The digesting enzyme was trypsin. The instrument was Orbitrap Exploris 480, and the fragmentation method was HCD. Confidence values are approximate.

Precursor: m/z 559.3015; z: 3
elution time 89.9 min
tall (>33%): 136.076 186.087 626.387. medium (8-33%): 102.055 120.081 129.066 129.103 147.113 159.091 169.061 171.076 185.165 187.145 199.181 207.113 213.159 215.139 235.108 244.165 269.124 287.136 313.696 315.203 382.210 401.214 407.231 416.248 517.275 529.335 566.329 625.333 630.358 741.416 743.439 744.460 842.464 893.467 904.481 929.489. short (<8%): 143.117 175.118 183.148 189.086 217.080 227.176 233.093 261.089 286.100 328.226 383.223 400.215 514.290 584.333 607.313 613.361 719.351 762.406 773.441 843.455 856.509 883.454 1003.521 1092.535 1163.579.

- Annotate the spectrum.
  147.113 → y1 +K
244.165 → y2 +P
315.203 → y3 +A
416.248 → y4 +T
529.335 → y5 +I
626.387 → y6 +P
313.696 → y6++
741.416 → y7 +D
842.464 → y8 +T
929.489 → y9 +S
1163.579 → y11 +AY
186.087 → b2 +GQ
287.136 → b3 +T
400.215 → b4 +L
584.333 → b6 +IA
129.103 → y1-H2O
169.061 → b2-NH3
269.124 → b3-H2O
382.210 → b4-H2O
566.329 → b6-H2O
171.076 → internal-ST-H2O
187.145 → internal-TL-CO
189.086 → internal-ST
199.181 → internal-LI-CO
207.113 → internal-AY-CO
215.139 → internal-TL
217.080 → internal-TD
227.176 → internal-LI
235.108 → internal-AY
328.226 → internal-TLI
136.076 → Imm-Y

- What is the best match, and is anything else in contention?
  GQTLIAYSTDPITAPK
Chance of being right: 0.99

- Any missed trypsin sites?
  No.

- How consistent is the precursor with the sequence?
  The error is -0.1 ppm, given a calculated m/z of 559.3016.

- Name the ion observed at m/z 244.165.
  What appears at m/z 244.165 is y2, namely the last 2 residues (PK), charge 1+.

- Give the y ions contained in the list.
  y1, y2, y3, y4, y5, y6, y7, y8, y9 and y11.